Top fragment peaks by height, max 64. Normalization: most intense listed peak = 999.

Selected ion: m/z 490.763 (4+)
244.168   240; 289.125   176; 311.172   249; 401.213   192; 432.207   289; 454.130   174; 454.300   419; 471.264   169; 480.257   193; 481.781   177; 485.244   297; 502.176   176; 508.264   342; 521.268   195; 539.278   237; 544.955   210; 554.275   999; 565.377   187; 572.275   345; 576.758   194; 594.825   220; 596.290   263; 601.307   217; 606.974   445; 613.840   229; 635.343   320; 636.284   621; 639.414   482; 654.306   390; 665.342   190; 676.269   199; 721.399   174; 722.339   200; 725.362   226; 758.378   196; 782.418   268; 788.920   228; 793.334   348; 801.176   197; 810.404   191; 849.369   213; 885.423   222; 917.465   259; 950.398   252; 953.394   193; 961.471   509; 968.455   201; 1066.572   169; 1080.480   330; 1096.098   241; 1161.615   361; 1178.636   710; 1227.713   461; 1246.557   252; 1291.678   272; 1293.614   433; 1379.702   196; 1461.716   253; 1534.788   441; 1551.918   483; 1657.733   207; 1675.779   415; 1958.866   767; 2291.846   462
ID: GIT[Dehydrated]GVEDKESWHGKPLPK
Est. probability: 15%
Could also be: GITGVE[Dehydrated]DKESWHGKPLPK (prob. 10%); GITGVED[Dehydrated]KESWHGKPLPK (prob. 10%)
Measured neutral mass: 1959.023 Da
Explained peaks under the best match: 244.168 y2 | 311.172 b4 | 454.300 y4 | 481.781 y8++ | 521.268 b6-H2O | 539.278 b6 | 565.377 y5-NH3 | 639.414 y6 | 654.306 b7 | 782.418 b8 | 1161.615 y10-NH3 | 1178.636 y10

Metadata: The biological material was derived from Homo sapiens. Protease: trypsin. The spectra were recorded on timsTOF Pro 2.